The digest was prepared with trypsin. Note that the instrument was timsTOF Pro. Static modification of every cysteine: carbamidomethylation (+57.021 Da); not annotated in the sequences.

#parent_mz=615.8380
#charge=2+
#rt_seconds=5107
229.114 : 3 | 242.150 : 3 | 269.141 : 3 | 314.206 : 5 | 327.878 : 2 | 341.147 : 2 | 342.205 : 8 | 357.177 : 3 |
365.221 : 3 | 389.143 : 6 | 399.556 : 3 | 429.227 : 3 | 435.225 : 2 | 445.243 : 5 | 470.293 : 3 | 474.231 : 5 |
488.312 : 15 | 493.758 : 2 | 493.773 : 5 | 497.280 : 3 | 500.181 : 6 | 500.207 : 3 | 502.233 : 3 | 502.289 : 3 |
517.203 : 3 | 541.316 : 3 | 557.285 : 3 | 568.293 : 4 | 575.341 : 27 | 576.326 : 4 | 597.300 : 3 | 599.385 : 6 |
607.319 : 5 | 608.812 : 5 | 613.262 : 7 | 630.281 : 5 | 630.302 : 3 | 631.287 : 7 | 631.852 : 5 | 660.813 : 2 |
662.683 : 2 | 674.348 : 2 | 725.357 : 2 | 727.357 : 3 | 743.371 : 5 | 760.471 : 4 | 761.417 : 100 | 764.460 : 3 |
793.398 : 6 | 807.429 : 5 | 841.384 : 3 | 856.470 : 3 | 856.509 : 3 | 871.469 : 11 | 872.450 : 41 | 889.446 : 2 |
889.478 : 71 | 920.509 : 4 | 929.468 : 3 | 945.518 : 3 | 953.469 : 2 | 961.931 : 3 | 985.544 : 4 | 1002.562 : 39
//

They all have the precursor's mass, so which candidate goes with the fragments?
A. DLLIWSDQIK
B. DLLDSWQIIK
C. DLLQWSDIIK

C, DLLQWSDIIK.

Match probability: 99%
Fragment ions:
mz,ion
488.312,y(4)
575.341,y(5) +S
761.417,y(6) +W
889.478,y(7) +Q
445.243,y(7)²⁺
1002.562,y(8) +L
229.114,b(2) +DL
342.205,b(3) +L
743.371,b(6) +QWS
470.293,y(4)-H2O
871.469,y(7)-H2O
872.450,y(7)-NH3
985.544,y(8)-NH3
725.357,b(6)-H2O
841.384,b(7)-NH3
953.469,b(8)-H2O
314.206,a(3)
607.319,precursor-NH3²⁺
242.150,LQ internal
389.143,WSD internal
502.233,WSDI internal
517.203,QWSD internal
541.316,LLQW internal